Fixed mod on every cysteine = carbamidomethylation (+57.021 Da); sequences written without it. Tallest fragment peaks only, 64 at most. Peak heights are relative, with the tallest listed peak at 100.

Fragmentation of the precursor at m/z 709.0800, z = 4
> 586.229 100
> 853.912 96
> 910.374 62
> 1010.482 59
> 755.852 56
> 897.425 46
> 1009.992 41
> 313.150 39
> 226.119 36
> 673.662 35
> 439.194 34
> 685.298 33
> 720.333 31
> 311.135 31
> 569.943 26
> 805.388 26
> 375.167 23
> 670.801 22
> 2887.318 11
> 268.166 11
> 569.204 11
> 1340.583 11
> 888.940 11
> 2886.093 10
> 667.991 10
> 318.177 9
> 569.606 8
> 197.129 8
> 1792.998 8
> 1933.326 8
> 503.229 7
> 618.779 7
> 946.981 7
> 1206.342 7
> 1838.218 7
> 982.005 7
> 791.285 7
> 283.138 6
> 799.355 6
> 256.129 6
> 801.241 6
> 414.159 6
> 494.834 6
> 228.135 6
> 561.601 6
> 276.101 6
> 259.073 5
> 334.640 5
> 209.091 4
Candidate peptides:
- Q(deam)AQQMVQPQSPVAVSQSKPGCYDNGK [low]
- QAQQMVQPQSPVAVSQSKPGCYDNGK selected as M+1 [very low]
- QAQQMVQ(deam)PQSPVAVSQSKPGCYDNGK [very low]
- QAQQMVQPQ(deam)SPVAVSQSKPGCYDNGK [very low]
Fragment matches (top candidate): PV internal = 197.129; QP internal = 226.119; VQ internal = 228.135; PVA internal = 268.166; b3-H2O = 311.135; PQS internal = 313.150; y3 = 318.177; b4-H2O = 439.194; y16^3 = 569.606; y12^2 = 670.801; y19^3 = 673.662; y13^2 = 720.333; y14^2 = 755.852; y15^2 = 805.388; y16^2 = 853.912; y17^2 = 897.425; y8 = 910.374; y19^2 = 1009.992; y12 = 1340.583

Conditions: organism=Homo sapiens. Conditions of this sample: material: cerebrospinal fluid microvesicles. The protease used was trypsin. Precursors were fragmented using HCD.